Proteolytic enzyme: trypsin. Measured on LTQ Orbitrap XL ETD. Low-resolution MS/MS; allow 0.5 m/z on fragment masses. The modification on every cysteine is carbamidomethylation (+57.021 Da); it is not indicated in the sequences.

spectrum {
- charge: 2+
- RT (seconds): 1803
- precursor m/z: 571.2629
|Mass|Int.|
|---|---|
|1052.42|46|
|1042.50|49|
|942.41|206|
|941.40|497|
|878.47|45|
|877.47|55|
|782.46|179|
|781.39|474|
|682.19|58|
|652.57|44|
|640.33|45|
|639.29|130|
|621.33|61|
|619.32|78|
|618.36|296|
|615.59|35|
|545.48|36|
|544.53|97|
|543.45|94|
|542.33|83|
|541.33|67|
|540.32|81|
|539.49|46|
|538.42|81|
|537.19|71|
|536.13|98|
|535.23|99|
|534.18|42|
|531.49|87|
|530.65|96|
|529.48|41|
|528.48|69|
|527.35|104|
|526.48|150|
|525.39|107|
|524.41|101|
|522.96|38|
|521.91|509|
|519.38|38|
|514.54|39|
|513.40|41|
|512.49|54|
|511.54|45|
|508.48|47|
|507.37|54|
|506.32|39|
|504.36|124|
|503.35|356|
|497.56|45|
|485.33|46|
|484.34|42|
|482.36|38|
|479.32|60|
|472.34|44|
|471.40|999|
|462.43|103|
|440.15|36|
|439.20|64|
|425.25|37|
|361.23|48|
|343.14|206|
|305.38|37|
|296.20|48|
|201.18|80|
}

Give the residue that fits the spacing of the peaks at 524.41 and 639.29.
Peak-to-peak difference 114.88; matches aspartate (D), residue mass 115.03.

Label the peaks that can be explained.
{"y5": 503.35, "y6": 618.36, "y7": 781.39, "y8": 941.40, "y8^2": 471.40, "y9": 1042.50, "y9^2": 521.91, "b2": 201.18, "b3": 361.23, "b4": 524.41, "b5": 639.29, "y5-H2O": 485.33, "y8-H2O^2": 462.43, "b3-H2O": 343.14, "b4-H2O": 506.32, "b5-H2O": 621.33, "y5 isotope": 504.36, "y6 isotope": 619.32, "b5 isotope": 640.33, "y7 isotope": 782.46, "y8 isotope": 942.41}

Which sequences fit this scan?
VTCYDPTTGK [firm, 99%]

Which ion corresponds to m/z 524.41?
Peak m/z 524.41 -> b4: the first 4 residues (VTCY), charge 1+.

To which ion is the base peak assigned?
m/z 471.40 corresponds to y8^2, i.e. the last 8 residues (CYDPTTGK), charge 2+.

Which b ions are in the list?
b2, b3, b4 and b5.